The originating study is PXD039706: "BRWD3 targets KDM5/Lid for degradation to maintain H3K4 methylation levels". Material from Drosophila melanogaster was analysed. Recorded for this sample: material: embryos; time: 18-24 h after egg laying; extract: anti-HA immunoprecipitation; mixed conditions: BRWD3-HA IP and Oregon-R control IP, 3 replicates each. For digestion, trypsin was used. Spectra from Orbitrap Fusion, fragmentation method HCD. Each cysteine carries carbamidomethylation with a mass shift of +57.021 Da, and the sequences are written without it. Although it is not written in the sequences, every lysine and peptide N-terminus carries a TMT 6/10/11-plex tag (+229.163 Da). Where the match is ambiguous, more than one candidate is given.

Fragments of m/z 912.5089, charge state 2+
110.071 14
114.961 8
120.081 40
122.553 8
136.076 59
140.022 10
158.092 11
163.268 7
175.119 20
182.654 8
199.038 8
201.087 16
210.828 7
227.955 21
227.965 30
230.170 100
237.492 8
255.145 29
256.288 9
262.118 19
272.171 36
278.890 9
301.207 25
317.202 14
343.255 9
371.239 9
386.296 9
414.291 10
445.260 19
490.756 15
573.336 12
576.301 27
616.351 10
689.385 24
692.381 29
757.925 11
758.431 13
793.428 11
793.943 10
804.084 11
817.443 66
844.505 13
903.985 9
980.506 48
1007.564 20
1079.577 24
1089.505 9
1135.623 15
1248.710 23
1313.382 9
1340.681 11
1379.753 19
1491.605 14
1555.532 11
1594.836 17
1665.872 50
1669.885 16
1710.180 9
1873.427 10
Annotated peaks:
175.119  y1
272.171  y2
371.239  y3
844.505  y7
1007.564  y8
1135.623  y9
1248.710  y10
1379.753  y11
317.202  b1
445.260  b2
576.301  b3
689.385  b4
817.443  b5
980.506  b6
1079.577  b7
1340.681  b9
158.092  y1-NH3
255.145  y2-NH3
616.351  y10-NH3^2
903.985  precursor-NH3^2
262.118  int. FN
120.081  Imm-F
136.076  Imm-Y
230.170  intact tag
Best candidate: SQMLQYVFNLVPR
Confidence: firm, 99%
Close rivals: -
Modifications: only the fixed ones
Intensity explained: 58%
Organism: Drosophila melanogaster
Precursor neutral mass: 1823.003 Da
Order not shown by the fragments: F8-N9